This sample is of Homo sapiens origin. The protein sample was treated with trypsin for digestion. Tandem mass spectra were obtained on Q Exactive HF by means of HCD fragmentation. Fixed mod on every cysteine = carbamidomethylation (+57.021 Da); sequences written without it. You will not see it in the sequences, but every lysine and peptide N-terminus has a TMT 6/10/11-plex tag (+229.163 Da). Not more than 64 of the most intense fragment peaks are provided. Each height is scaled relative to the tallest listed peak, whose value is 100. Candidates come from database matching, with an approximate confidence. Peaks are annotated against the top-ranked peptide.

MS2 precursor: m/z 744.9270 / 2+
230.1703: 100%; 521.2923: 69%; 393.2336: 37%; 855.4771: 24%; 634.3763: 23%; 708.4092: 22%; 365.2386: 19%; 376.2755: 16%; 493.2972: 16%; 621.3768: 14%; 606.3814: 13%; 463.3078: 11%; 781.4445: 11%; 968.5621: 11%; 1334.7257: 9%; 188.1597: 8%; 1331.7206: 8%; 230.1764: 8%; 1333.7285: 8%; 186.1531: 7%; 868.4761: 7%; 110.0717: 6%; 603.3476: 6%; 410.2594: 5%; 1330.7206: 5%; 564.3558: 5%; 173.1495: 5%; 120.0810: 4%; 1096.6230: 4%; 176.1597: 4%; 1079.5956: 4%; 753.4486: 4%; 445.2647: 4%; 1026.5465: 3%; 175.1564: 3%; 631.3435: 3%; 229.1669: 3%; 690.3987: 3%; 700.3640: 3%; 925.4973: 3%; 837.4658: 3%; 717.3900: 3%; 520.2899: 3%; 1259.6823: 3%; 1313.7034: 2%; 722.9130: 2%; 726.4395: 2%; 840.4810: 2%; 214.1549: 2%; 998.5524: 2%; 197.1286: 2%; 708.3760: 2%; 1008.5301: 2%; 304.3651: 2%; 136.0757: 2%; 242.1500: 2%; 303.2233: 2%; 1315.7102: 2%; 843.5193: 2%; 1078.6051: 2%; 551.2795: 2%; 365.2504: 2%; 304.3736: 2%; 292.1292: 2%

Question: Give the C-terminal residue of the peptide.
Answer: K (lysine).

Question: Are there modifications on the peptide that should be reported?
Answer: Negative.

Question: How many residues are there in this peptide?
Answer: Number of residues: 9.

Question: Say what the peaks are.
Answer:
* 120.08 = immonium F
* 136.08 = immonium Y
* 214.15 = QI-28 internal
* 230.17 = tag ion
* 242.15 = QI internal
* 292.13 = FSG internal
* 365.24 = a1
* 376.28 = y1
* 393.23 = b1
* 463.31 = y2
* 493.30 = a2
* 521.29 = b2
* 564.36 = y3
* 606.38 = a3
* 621.38 = y4
* 634.38 = b3
* 690.40 = y5-18
* 708.41 = y5
* 753.45 = a4
* 781.44 = b4
* 837.47 = y6-18
* 840.48 = a5
* 855.48 = y6
* 868.48 = b5
* 925.50 = b6
* 968.56 = y7
* 998.55 = a7
* 1008.53 = b7-18
* 1026.55 = b7
* 1078.61 = y8-18
* 1079.60 = y8-17
* 1096.62 = y8

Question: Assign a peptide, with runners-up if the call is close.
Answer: YQIFSGTSK
Match confidence: 99%

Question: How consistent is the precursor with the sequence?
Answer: Calc. m/z 744.9268, error +0.3 ppm.

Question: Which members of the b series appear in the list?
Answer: b1, b2, b3, b4, b5, b6 and b7.

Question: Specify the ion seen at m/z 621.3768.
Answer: The identity of the m/z 621.3768 peak is y4: the last 4 residues (GTSK), charge 1+.